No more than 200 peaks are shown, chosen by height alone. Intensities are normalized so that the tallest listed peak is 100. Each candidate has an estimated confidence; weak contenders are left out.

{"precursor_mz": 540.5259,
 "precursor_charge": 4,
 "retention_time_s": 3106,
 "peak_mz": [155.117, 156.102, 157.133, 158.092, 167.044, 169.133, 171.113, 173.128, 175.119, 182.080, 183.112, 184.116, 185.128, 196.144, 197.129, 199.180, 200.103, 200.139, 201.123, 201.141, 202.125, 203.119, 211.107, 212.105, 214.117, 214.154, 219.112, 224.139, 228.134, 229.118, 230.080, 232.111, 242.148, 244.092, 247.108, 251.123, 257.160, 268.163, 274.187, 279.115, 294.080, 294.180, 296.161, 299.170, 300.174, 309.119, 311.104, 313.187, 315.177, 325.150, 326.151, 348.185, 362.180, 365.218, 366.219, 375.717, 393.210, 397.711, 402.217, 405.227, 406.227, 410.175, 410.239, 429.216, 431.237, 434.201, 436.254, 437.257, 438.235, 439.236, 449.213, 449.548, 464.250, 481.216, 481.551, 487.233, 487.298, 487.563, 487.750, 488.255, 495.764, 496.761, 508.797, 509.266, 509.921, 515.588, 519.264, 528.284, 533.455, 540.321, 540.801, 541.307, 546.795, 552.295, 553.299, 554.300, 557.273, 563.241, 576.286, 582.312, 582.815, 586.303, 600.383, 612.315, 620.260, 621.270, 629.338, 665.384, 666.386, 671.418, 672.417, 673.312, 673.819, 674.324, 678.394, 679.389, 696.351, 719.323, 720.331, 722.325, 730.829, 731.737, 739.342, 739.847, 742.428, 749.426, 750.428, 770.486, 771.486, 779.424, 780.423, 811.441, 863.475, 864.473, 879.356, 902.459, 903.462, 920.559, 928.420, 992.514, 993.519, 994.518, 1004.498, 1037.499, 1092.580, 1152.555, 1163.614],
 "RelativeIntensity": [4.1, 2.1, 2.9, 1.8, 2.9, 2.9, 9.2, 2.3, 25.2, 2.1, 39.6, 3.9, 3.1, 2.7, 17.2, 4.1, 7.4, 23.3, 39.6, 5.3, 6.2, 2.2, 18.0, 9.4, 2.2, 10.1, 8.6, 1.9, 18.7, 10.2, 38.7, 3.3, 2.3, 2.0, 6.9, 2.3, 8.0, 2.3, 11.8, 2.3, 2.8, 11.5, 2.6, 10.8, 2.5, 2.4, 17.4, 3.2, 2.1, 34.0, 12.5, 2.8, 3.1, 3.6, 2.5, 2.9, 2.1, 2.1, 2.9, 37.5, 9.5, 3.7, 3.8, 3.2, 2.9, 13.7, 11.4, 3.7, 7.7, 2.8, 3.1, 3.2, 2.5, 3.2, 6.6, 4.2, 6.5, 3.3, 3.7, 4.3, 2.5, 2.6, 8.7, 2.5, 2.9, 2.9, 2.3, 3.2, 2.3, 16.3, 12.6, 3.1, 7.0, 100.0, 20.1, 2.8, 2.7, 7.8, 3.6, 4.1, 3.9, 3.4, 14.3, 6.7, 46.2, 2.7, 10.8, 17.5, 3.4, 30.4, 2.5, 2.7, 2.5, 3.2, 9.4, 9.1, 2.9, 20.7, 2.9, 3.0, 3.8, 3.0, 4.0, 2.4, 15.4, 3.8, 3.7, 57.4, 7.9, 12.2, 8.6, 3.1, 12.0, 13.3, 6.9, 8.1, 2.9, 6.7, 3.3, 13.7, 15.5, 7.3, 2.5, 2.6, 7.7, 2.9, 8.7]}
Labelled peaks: y1-17 at 158.09 | y1 at 175.12 | y3^2+ at 203.12 | a2 at 214.15 | b2-18 at 224.14 | b2 at 242.15 | y2-17 at 257.16 | y2 at 274.19 | b3-17 at 296.16 | b3 at 313.19 | b6-18^2+ at 362.18 | y3 at 405.23 | y3 isotope at 406.23 | y8^2+ at 495.76 | y12^3+ at 519.26 | y4 at 552.30 | y4 isotope at 553.30 | y4 2nd isotope at 554.30 | b9-18^2+ at 576.29 | y5 at 665.38 | y5 isotope at 666.39 | b12-17^2+ at 739.34 | b12-17^2+ isotope at 739.85 | y6 at 779.42 | y6 isotope at 780.42
Sequence: QLAQYHAK[GG]DPNNLFMVR 90%
Modified residues: a diglycine remnant of ubiquitin on K8
Chemical formula: C95H147N29O27S
Theoretical neutral mass: 2158.0742 Da
Precursor mass error: +0.1 ppm
Backbone bonds with an ion: 10 of 16
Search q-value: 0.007
Neutral mass: 2158.074 Da
Order not fixed by the main ion series: Q1-L2, Q4-Y5, H6-D9, P10-N11

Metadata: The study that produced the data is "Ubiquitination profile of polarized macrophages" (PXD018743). Organism(s): Mus musculus. Conditions of this sample: material: macrophages; treatment: interleukin-4; extract: K-ε-GG ubiquitin remnant peptide enrichment. Enzymatic digestion was performed using trypsin. For these measurements the instrument was Q Exactive and fragmentation was done by HCD.